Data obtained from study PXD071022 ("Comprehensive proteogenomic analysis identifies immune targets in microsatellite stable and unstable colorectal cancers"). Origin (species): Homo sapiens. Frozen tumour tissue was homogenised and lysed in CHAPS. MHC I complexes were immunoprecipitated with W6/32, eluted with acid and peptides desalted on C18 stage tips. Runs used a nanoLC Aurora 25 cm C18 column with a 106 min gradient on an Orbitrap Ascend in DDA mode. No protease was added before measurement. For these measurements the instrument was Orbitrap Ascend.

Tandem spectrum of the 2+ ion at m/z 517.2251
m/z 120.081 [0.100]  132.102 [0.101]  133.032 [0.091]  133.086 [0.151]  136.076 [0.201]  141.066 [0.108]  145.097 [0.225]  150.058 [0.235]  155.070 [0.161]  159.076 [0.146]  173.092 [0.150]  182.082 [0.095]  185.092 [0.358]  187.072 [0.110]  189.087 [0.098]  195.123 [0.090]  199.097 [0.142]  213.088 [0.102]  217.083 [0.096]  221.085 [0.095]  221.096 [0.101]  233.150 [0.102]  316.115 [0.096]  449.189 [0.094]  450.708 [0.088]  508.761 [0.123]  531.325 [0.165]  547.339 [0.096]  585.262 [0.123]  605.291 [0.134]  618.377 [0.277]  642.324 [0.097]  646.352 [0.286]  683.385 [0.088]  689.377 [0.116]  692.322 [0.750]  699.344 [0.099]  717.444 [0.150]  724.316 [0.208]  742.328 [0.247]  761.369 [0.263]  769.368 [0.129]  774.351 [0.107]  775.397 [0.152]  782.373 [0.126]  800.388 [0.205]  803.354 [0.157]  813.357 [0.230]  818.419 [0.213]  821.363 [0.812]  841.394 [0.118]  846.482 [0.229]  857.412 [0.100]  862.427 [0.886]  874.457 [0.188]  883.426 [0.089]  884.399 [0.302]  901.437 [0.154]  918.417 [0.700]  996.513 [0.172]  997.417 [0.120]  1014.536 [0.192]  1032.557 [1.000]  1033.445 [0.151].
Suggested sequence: DPESRPMAM, near certain, 99%
Modifications: none
Theoretical neutral mass: 1032.4369 Da
Mass error: -1.2 ppm
Share of listed intensity explained: 33%
Cleavages seen: 7 of 8
Species: Homo sapiens
Neutral mass: 1032.436 Da
Labelled peaks: 821.363 is y7, 692.322 is y6, 918.417 is y8, 185.092 is a2, 884.399 is b8, 150.058 is y1, 813.357 is b7, 803.354 is y7-H2O, 1033.445 is prec, 605.291 is y5, 585.262 is b5, 213.088 is b2, 221.096 is y2, 449.189 is y4, 450.708 is y8-H2O^2+
Looks chimeric with: GEEVAMRKL (2+, m/z 516.78): 132.102 is y1, 187.072 is b2, 316.115 is b3, 547.339 is y4, 618.377 is y5, 717.444 is y6, 846.482 is y7